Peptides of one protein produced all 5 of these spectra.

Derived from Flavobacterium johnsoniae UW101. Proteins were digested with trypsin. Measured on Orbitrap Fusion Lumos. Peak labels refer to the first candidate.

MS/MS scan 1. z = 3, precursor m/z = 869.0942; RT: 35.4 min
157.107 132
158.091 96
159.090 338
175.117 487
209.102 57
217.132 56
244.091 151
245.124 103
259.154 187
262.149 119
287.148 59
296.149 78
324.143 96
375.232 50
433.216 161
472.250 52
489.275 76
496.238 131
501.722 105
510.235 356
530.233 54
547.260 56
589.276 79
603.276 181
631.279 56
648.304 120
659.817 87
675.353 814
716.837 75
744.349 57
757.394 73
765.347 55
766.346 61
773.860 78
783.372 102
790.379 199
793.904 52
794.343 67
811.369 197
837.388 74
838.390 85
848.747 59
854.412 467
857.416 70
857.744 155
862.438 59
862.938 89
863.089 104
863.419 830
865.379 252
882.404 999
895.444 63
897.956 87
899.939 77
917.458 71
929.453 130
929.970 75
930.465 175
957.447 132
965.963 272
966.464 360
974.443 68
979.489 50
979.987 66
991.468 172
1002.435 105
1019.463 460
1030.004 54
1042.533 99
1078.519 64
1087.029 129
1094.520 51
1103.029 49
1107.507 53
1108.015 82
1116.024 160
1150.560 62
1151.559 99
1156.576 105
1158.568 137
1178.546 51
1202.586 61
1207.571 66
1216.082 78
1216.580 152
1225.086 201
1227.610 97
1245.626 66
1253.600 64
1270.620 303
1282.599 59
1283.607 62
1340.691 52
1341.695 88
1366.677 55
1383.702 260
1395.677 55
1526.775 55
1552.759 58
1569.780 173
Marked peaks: 175.117 [y(1)], 262.149 [y(2)], 375.232 [y(3)], 489.275 [y(4)], 675.353 [y(5)], 790.379 [y(6)], 793.904 [y(12)++], 862.438 [y(13)++], 897.956 [y(14)++], 979.489 [y(15)++], 1030.004 [y(16)++], 1087.029 [y(17)++], 1151.559 [y(18)++], 1225.086 [y(19)++], 433.216 [b(3)], 547.260 [b(4)], 648.304 [b(5)], 811.369 [b(6)], 882.404 [b(7)], 1019.463 [b(8)], 510.235 [b(8)++], 603.276 [b(9)++], 659.817 [b(10)++], 716.837 [b(11)++], 773.860 [b(12)++], 965.963 [b(15)++], 1116.024 [b(17)++], 1216.082 [b(19)++], 157.107 [y(1)-H2O], 158.091 [y(1)-NH3], 245.124 [y(2)-NH3], 472.250 [y(4)-NH3], 929.453 [y(7)-NH3], 1042.533 [y(8)-NH3], 1156.576 [y(9)-NH3], 1270.620 [y(10)-NH3], 1383.702 [y(11)-NH3], 1569.780 [y(12)-NH3], 1078.519 [y(17)-NH3++], 1216.580 [y(19)-NH3++], 287.148 [b(2)-NH3], 530.233 [b(4)-NH3], 631.279 [b(5)-NH3], 794.343 [b(6)-NH3], 865.379 [b(7)-NH3], 1002.435 [b(8)-NH3], 501.722 [b(8)-NH3++], 765.347 [b(12)-NH3++], 899.939 [b(14)-NH3++], 957.447 [b(15)-NH3++], 1107.507 [b(17)-NH3++], 1207.571 [b(19)-NH3++], 783.372 [a(6)], 854.412 [a(7)], 991.468 [a(8)], 863.089 [precursor-H2O+++], 863.419 [precursor-NH3+++], 209.102 [int(AH)], 244.091 [int(EN)], 296.149 [int(HW-CO)], 324.143 [int(HW)], 159.090 [Imm-W], 862.938 [y(13)++ 13C], 966.464 [b(15)++ 13C], 979.987 [y(15)++ 13C], 1108.015 [b(17)-NH3++ 13C]
Putative peptide: RFENTYAHWLNNIRDWNISR
Confidence in the match: 0.99

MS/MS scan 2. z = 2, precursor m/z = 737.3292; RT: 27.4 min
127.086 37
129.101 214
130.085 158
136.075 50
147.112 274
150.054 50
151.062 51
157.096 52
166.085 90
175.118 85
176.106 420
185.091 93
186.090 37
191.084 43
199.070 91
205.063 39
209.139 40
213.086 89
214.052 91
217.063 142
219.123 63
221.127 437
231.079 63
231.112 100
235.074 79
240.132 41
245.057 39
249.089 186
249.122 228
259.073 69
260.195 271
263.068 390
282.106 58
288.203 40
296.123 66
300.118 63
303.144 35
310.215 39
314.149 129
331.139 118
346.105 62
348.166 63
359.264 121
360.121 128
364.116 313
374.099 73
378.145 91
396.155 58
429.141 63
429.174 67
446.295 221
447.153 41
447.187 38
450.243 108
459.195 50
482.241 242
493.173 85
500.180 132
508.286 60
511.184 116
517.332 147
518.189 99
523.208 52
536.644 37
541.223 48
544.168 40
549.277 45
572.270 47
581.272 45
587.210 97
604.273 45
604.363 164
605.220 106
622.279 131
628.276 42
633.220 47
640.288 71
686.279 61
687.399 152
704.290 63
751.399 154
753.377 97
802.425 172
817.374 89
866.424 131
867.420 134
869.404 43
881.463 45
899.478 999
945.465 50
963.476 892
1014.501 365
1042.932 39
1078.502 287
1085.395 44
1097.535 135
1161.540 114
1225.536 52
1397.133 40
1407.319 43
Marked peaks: 147.112 [y(1)], 260.195 [y(2)], 359.264 [y(3)], 446.295 [y(4)], 517.332 [y(5)], 604.363 [y(6)], 751.399 [y(7)], 866.424 [y(8)], 963.476 [y(9)], 482.241 [y(9)++], 1078.502 [y(10)], 1225.536 [y(11)], 249.122 [b(2)], 396.155 [b(3)], 511.184 [b(4)], 129.101 [y(1)-H2O], 130.085 [y(1)-NH3], 687.399 [y(7)-CH4SO], 802.425 [y(8)-CH4SO], 899.478 [y(9)-CH4SO], 945.465 [y(9)-H2O], 450.243 [y(9)-CH4SO++], 1014.501 [y(10)-CH4SO], 1161.540 [y(11)-CH4SO], 604.273 [y(11)-H2O++], 231.112 [b(2)-H2O], 378.145 [b(3)-H2O], 447.187 [b(4)-CH4SO], 493.173 [b(4)-H2O], 221.127 [a(2)], 346.105 [int(TM(+15.99)D-H2O)], 360.121 [int(M(+15.99)DP)], 364.116 [int(TM(+15.99)D)], 447.153 [int(PDM(+15.99)S)], 518.189 [int(PDM(+15.99)SA)], 605.220 [int(PDM(+15.99)SAS)], 867.420 [y(8) 13C]
Putative peptide: FTM(+15.99)DPDM(+15.99)SASVIK
Confidence in the match: 0.99

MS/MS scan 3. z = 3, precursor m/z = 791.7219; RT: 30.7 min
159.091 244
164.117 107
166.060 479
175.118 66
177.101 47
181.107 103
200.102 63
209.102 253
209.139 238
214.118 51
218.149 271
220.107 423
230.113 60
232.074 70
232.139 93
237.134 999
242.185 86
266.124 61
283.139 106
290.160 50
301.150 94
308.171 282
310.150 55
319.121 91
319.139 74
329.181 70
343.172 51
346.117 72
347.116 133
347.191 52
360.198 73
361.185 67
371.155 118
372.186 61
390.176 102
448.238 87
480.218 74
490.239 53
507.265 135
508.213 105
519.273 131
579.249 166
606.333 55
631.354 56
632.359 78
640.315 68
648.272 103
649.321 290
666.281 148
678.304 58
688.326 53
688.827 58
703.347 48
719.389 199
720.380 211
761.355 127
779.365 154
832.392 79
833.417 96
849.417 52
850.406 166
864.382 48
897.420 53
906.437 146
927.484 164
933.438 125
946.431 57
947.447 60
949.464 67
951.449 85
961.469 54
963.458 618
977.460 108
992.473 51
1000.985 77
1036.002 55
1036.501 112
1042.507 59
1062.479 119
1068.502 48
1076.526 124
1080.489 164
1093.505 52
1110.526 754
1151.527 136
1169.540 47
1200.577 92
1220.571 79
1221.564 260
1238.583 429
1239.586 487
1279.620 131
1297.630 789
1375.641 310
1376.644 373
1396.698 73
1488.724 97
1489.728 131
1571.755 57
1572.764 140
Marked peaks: 218.149 [y(2)], 347.191 [y(3)], 448.238 [y(4)], 519.273 [y(5)], 632.359 [y(6)], 719.389 [y(7)], 360.198 [y(7)++], 927.484 [y(9)], 1042.507 [y(10)], 1200.577 [y(12)], 1297.630 [y(13)], 649.321 [y(13)++], 1396.698 [y(14)], 242.185 [b(2)], 631.354 [b(6)], 977.460 [b(8)], 1076.526 [b(9)], 963.458 [b(18)++], 329.181 [y(3)-H2O], 308.171 [y(6)-NH3++], 1279.620 [y(13)-H2O], 640.315 [y(13)-H2O++], 949.464 [a(8)], 319.139 [int(GFN)], 346.117 [int(NAC(+57.02))], 371.155 [int(PGTD)], 390.176 [int(GFNA)], 508.213 [int(PGTDH)], 579.249 [int(PGTDHA)], 159.091 [Imm-W]
Putative peptide: LKGFNAC(+57.02)WVPGTDHASIATEAK
Confidence in the match: 0.99

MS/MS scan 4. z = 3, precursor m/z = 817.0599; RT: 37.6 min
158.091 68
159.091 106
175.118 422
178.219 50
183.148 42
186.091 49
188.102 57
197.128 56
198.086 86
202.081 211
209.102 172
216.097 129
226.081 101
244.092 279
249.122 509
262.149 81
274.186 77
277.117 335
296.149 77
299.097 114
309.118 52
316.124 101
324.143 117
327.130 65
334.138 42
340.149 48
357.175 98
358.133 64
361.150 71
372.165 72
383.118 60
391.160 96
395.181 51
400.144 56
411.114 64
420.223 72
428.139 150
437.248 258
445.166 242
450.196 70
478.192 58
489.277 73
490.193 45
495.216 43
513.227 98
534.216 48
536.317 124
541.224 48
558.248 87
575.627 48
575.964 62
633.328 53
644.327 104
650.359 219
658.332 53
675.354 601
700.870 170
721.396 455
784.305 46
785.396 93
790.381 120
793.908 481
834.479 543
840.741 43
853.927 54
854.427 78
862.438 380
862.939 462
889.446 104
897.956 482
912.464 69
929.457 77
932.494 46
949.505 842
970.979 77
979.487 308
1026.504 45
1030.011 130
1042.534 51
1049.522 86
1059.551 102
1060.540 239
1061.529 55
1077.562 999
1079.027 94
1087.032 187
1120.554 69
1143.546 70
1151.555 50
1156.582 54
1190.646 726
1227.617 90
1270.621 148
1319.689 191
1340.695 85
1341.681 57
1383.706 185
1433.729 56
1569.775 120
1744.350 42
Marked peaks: 175.118 [y(1)], 262.149 [y(2)], 489.277 [y(4)], 675.354 [y(5)], 790.381 [y(6)], 644.327 [y(10)++], 700.870 [y(11)++], 793.908 [y(12)++], 862.438 [y(13)++], 897.956 [y(14)++], 979.487 [y(15)++], 1030.011 [y(16)++], 1087.032 [y(17)++], 1151.555 [y(18)++], 277.117 [b(2)], 391.160 [b(3)], 158.091 [y(1)-NH3], 658.332 [y(5)-NH3], 929.457 [y(7)-NH3], 1042.534 [y(8)-NH3], 1156.582 [y(9)-NH3], 1270.621 [y(10)-NH3], 1383.706 [y(11)-NH3], 1569.775 [y(12)-NH3], 785.396 [y(12)-NH3++], 853.927 [y(13)-NH3++], 889.446 [y(14)-NH3++], 970.979 [y(15)-NH3++], 249.122 [a(2)], 372.165 [int(YAH)], 395.181 [int(AHW)], 450.196 [int(NTYA)], 159.091 [Imm-W], 854.427 [y(13)-NH3++ 13C], 862.939 [y(13)++ 13C]
Putative peptide: FENTYAHWLNNIRDWNISR
Confidence in the match: 0.99
Looks chimeric with: SNNELQDLANVYVR, 2+, precursor 817.90. Ions: 202.081 [b(2)], 274.186 [y(2)], 316.124 [b(3)], 437.248 [y(3)], 445.166 [b(4)], 536.317 [y(4)], 558.248 [b(5)], 650.359 [y(5)], 721.396 [y(6)], 834.479 [y(7)], 949.505 [y(8)], 1077.562 [y(9)], 1190.646 [y(10)], 1319.689 [y(11)], 1433.729 [y(12)]

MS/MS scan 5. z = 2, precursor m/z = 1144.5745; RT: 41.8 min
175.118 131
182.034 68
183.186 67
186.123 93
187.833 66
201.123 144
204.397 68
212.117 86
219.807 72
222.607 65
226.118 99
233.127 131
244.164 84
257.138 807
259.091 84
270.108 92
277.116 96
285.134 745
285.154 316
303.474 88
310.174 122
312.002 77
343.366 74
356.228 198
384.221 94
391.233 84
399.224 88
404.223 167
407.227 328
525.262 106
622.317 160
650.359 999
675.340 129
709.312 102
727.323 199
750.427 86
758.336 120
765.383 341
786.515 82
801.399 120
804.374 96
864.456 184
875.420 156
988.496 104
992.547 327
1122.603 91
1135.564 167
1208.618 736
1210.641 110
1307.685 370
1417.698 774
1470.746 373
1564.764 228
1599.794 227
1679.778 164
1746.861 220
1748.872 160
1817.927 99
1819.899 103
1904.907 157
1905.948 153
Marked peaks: 175.118 [y(1)], 650.359 [y(6)], 765.383 [y(7)], 864.456 [y(8)], 992.547 [y(9)], 1208.618 [y(11)], 1307.685 [y(12)], 1470.746 [y(13)], 1599.794 [y(14)], 1746.861 [y(15)], 1904.907 [y(17)], 285.154 [b(3)], 384.221 [b(4)], 525.262 [b(6)-NH3], 875.420 [b(17)-NH3++], 356.228 [a(4)], 1135.564 [precursor-H2O++], 201.123 [int(LS)], 277.116 [int(FE)]
Putative peptide: LGNVSAFEYVSEKVDGALSFR
Confidence in the match: 0.99

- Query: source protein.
  Valine--tRNA ligase (valS, A5FHM0).

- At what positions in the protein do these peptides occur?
  LKGFNACWVPGTDHASIATEAK (69-90), FTMDPDMSASVIK (143-155), RFENTYAHWLNNIRDWNISR (385-404), FENTYAHWLNNIRDWNISR (386-404), LGNVSAFEYVSEKVDGALSFR (777-797).

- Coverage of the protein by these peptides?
  In residues: 76 of 877, or 9%.